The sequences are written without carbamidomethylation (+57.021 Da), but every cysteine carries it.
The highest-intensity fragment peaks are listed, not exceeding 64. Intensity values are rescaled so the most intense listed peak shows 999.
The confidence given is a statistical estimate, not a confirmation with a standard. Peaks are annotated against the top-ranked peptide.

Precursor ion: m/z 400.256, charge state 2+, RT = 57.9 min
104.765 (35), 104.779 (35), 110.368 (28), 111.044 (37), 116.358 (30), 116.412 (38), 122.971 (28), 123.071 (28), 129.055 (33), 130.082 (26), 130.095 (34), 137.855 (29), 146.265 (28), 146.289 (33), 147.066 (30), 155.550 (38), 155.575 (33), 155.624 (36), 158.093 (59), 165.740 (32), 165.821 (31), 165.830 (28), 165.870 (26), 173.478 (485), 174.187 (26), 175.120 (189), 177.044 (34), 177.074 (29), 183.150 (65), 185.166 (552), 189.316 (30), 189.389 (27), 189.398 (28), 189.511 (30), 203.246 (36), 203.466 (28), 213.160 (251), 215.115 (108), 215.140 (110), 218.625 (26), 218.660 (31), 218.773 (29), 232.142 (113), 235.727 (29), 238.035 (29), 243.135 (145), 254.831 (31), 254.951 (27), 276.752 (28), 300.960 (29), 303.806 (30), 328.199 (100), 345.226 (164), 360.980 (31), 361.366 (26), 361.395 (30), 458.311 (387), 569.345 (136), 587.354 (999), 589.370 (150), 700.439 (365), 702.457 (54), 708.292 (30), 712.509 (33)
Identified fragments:
| m/z | ion |
|---|---|
| 175.120 | y1 |
| 232.142 | y2 |
| 345.226 | y3 |
| 458.311 | y4 |
| 587.354 | y5 |
| 700.439 | y6 |
| 213.160 | b2 |
| 158.093 | y1-NH3 |
| 215.115 | y2-NH3 |
| 328.199 | y3-NH3 |
| 569.345 | y5-H2O |
| 185.166 | a2 |
| 215.140 | internal LE-CO |
| 243.135 | internal LE |
What it could be:
1. VLELLGR: firm, 99%
Mods: none
Formula: C36H66N10O10
Calculated monoisotopic mass: 798.4963 Da
Matched intensity: 63%
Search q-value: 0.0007
Neutral mass: 798.497 Da
Residues the ladder does not order: none

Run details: In terms of species, the sample is from Nitratidesulfovibrio vulgaris str. Hildenborough. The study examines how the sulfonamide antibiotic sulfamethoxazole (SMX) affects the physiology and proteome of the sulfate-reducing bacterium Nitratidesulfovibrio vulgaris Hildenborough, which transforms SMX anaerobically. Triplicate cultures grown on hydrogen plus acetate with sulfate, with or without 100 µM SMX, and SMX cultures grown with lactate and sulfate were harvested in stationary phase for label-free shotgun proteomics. Sample conditions: strain: Hildenborough DSM 644; material: whole cell pellet; treatment: no sulfamethoxazole; dose: 0 µM; medium: hydrogen, acetate, sulfate; time: day 31, late stationary phase; extract: tryptic digest of crude extract. Protease used: trypsin. The measurements used Orbitrap Fusion as the mass spectrometer and HCD for fragmentation.